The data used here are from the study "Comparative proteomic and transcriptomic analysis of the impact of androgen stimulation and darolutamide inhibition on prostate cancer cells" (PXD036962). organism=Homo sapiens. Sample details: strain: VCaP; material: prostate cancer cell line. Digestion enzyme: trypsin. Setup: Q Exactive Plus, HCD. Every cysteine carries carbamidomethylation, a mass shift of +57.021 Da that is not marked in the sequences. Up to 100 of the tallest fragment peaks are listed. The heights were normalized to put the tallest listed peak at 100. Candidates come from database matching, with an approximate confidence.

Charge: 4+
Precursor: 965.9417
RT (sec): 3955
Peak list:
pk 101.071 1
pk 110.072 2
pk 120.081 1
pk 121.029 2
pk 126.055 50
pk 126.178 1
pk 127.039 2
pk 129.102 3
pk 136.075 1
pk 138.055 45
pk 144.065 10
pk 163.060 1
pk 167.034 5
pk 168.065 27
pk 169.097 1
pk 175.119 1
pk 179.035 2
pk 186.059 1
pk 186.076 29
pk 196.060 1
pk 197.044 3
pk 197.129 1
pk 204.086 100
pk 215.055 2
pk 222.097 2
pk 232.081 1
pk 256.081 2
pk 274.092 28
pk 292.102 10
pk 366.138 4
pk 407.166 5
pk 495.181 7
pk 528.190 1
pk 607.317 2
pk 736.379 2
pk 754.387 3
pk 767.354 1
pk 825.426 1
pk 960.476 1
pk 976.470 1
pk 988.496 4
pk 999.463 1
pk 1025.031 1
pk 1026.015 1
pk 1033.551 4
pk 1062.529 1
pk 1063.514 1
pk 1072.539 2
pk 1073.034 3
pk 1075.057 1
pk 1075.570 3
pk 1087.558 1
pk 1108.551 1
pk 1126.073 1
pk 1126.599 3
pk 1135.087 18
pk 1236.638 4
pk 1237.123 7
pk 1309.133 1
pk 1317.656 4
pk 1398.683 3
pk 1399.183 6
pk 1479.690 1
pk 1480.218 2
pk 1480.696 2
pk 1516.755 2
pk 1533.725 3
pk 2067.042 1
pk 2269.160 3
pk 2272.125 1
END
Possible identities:
#1 VPVSHSFPHPLYN[Glycan:HexNAc5Hex3NeuAc1]MSLLK as its M+2 isotope | 90%
Modifications: an N-glycan of composition HexNAc5Hex3NeuAc1 on N13 | Monoisotopic mass: 3857.7327 Da | Bonds covered: 4 of 17 | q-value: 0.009 | Precursor neutral mass: 3859.738 Da (M+2 peak) | Residues whose order the peaks leave open: V1-P2, V3-S6, P8-H9, P10-K18
Peak labels: 110.072 immonium H, 120.081 immonium F, 129.102 y1-H2O, 136.075 immonium Y, 138.055 HexNAc fragment, 144.065 HexNAc fragment, 168.065 HexNAc-2H2O, 186.076 HexNAc-H2O, 197.129 b2, 204.086 HexNAc, 274.092 NeuAc-H2O, 292.102 NeuAc, 366.138 HexHexNAc, 528.190 Hex2HexNAc, 607.317 b6, 736.379 b7-H2O, 754.387 b7, 988.496 b9, 1033.551 Y0^2, 1135.087 Y1^2, 1236.638 Y2^2, 1317.656 Y3^2, 1398.683 Y4^2, 1399.183 Y4^2 iso1, 1479.690 Y5^2, 2269.160 Y1